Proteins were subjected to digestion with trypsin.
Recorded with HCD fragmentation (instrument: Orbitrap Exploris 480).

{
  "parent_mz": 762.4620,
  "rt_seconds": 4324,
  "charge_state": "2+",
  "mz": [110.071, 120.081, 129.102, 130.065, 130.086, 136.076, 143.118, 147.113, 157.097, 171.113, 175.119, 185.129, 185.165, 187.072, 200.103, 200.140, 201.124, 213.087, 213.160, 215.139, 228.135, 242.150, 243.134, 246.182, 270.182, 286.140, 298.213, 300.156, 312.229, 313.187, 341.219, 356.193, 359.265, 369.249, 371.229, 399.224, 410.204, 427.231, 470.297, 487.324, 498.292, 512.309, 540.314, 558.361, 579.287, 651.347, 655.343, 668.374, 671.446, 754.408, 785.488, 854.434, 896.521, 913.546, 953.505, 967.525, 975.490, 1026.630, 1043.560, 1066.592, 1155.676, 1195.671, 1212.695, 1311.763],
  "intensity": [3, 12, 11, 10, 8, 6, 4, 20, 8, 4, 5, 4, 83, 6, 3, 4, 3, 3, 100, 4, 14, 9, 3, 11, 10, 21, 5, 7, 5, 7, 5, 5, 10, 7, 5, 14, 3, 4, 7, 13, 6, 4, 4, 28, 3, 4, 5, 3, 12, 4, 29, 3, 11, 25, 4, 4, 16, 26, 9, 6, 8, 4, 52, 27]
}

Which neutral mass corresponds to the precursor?
In daltons, 1522.909, from (m/z − 1.00728) × 2.

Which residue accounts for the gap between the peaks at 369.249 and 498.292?
The interval measures 129.043 and matches glutamate (E), residue mass 129.043.

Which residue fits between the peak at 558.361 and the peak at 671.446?
The match is leucine or isoleucine (L/I): gap 113.085, residue mass 113.084.

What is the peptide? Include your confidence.
VLVGELQNIAQLVK
Confidence: secure, 99%

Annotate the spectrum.
147.113: y1
246.182: y2
359.265: y3
487.324: y4
558.361: y5
671.446: y6
785.488: y7
913.546: y8
1026.630: y9
1155.676: y10
1212.695: y11
1311.763: y12
213.160: b2
312.229: b3
369.249: b4
498.292: b5
129.102: y1-H2O
130.086: y1-NH3
470.297: y4-NH3
896.521: y8-NH3
1195.671: y11-NH3
185.165: a2
157.097: int. VG
185.129: int. IA
187.072: int. GE
200.103: int. AQ
200.140: int. NI-CO
215.139: int. EL-CO
228.135: int. NI
242.150: int. LQ
243.134: int. EL
270.182: int. LVG
286.140: int. VGE
300.156: int. GEL
313.187: int. IAQ
341.219: int. QLV
356.193: int. LQN
399.224: int. LVGE
427.231: int. QNIA

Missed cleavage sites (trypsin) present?
No.